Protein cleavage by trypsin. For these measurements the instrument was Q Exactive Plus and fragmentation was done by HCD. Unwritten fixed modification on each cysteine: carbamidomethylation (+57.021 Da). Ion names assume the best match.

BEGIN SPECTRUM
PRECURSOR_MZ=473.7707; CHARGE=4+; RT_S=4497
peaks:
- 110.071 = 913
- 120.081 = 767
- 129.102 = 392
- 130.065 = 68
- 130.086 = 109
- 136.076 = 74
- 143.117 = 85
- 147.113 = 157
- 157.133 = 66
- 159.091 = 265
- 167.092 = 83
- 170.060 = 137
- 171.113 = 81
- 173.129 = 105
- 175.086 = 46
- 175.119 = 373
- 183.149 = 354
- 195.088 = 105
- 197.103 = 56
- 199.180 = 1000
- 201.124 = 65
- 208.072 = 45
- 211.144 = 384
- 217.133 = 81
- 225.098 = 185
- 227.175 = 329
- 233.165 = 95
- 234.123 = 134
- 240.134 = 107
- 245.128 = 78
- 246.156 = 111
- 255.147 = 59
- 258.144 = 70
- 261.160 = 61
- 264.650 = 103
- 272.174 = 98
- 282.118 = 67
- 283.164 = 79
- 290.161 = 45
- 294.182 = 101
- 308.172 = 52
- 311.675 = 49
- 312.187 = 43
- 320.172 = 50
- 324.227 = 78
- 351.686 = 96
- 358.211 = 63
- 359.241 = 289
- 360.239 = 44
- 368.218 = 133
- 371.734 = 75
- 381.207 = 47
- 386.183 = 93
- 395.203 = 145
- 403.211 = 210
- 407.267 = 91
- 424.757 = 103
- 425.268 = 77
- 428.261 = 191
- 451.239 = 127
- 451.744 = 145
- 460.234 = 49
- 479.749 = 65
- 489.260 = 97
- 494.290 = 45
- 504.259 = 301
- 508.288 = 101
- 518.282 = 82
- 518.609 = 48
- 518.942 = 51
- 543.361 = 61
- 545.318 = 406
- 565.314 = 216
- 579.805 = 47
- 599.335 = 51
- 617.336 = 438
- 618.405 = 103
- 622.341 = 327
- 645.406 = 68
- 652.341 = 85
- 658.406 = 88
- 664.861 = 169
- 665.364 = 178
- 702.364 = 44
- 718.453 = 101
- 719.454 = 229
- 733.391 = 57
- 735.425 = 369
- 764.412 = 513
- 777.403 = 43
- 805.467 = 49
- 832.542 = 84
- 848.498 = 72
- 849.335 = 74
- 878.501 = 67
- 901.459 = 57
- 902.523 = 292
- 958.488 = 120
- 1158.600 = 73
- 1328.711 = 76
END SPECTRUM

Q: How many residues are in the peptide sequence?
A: The peptide has 17 residues.

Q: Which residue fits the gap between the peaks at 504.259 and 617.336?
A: gap=113.077; residue=leucine or isoleucine (L/I); residue mass=113.084

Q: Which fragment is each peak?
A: {"175.119": "y1 +R", "403.211": "y3 +PM", "504.259": "y4 +T", "617.336": "y5 +L", "764.412": "y6 +F", "901.459": "y7 +H", "451.239": "y7^2+", "958.488": "y8 +G", "479.749": "y8^2+", "320.172": "y8^3+", "1158.600": "y10 +SL", "579.805": "y10^2+", "1328.711": "y12 +GL", "664.861": "y12^2+", "733.391": "y13^2+ +H", "489.260": "y13^3+", "227.175": "b2 +LL", "386.183": "y3-NH3", "599.335": "y5-H2O", "199.180": "a2", "240.134": "int. GLS-H2O", "258.144": "int. GLS", "282.118": "int. SHG", "308.172": "int. HGL", "395.203": "int. ISHG", "110.071": "imm H", "120.081": "imm F", "451.744": "y7^2+ isotope", "665.364": "y12^2+ isotope"}

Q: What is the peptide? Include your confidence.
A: LLISHGLSLGHFLTPMR, probability 99%

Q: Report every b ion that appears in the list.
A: b2.

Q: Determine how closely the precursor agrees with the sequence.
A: The error is +1.8 ppm relative to the theoretical m/z of 473.7698.